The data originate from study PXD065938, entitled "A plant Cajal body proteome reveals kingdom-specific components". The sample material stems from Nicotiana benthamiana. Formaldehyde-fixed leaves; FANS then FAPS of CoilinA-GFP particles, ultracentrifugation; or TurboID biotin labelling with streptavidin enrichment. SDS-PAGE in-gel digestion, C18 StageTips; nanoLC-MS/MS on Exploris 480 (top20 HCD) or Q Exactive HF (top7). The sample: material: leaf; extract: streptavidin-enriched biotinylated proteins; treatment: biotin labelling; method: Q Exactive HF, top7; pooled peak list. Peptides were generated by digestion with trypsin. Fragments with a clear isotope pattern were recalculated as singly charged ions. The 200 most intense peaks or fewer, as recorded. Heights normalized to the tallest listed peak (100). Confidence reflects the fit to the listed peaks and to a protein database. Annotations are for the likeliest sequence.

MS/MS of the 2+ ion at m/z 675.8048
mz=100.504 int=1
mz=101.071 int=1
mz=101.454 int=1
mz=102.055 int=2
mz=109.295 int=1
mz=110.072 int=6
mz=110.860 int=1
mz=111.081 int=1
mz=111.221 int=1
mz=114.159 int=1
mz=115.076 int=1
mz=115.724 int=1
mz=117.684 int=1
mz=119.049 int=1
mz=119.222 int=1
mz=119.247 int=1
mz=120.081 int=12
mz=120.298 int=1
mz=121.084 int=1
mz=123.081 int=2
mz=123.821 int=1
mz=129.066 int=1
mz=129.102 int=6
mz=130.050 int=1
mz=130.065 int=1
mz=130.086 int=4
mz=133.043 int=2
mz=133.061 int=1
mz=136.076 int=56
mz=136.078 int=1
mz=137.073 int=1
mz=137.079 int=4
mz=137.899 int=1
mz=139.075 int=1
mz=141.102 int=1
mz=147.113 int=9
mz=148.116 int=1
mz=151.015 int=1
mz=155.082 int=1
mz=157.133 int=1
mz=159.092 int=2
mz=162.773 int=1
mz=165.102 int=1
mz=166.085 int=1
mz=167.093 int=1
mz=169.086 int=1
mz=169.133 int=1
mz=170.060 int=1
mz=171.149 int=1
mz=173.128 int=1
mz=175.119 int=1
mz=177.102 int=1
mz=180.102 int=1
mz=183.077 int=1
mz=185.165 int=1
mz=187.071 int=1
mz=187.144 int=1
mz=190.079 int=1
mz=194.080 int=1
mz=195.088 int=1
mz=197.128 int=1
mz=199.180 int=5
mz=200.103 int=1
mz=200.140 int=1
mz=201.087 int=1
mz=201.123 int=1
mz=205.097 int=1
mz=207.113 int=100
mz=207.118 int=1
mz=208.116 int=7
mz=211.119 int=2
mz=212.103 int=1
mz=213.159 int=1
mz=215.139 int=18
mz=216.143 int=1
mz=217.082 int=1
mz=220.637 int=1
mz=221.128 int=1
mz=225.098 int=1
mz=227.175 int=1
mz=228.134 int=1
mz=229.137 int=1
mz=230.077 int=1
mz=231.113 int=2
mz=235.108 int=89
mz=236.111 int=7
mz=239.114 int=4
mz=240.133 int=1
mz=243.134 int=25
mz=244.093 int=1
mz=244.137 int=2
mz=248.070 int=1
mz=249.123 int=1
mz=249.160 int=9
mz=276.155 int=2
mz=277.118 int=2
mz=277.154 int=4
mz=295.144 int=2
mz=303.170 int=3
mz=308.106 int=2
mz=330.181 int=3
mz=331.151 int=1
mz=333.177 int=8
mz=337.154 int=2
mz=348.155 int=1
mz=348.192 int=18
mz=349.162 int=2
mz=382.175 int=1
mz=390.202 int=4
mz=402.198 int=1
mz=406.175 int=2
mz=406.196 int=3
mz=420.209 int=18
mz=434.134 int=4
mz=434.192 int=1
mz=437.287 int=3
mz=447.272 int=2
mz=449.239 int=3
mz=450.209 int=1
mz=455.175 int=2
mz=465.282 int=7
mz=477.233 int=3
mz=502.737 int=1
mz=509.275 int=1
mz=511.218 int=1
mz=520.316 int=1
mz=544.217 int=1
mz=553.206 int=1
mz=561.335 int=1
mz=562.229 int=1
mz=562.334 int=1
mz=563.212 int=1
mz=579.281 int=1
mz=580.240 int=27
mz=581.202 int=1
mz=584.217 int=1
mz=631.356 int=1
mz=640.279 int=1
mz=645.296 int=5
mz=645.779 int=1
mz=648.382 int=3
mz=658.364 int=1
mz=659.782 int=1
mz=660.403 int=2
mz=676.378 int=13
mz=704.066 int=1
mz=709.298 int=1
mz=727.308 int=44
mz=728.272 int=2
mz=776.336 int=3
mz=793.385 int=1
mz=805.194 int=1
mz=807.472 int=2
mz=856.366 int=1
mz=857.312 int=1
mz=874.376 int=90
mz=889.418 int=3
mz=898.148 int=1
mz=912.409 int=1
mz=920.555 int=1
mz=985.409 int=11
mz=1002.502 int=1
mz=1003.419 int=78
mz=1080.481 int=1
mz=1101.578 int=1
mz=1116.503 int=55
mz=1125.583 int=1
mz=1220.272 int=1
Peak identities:
147.113  y1
276.155  y2
333.177  y3
420.209  y4
580.240  y5
727.308  y6
874.376  y7
1003.419  y8
1116.503  y9
235.108  b2
348.192  b3
477.233  b4
129.102  y1-H2O
130.086  y1-NH3
402.198  y4-H2O
562.229  y5-H2O
563.212  y5-NH3
709.298  y6-H2O
856.366  y7-H2O
985.409  y8-H2O
330.181  b3-H2O
207.113  a2
449.239  a4
187.071  int. GE
215.139  int. LE-CO
243.134  int. LE
248.070  int. C(cam)S
249.123  int. EF-CO
249.160  int. YL-CO
277.118  int. EF
277.154  int. YL
295.144  int. FF
308.106  int. FC(cam)
390.202  int. LEF
406.196  int. YLE
434.134  int. C(cam)SGE
455.175  int. FFC(cam)
584.217  int. EFFC(cam)
102.055  imm. E
120.081  imm. F
133.043  imm. C(cam)
136.076  imm. Y
121.084  imm. F isotope
137.079  imm. Y isotope
148.116  y1 isotope
208.116  a2 isotope
216.143  int. LE-CO isotope
236.111  b2 isotope
244.137  int. LE isotope
Candidates, best first:
  AYLEFFC(cam)SGEK: 99%
Elemental formula: C62H87N13O19S
Mass error: -0.8 ppm
Bond coverage: 9 of 10
Measured neutral mass: 1349.595 Da
Residues whose order the peaks leave open: A1-Y2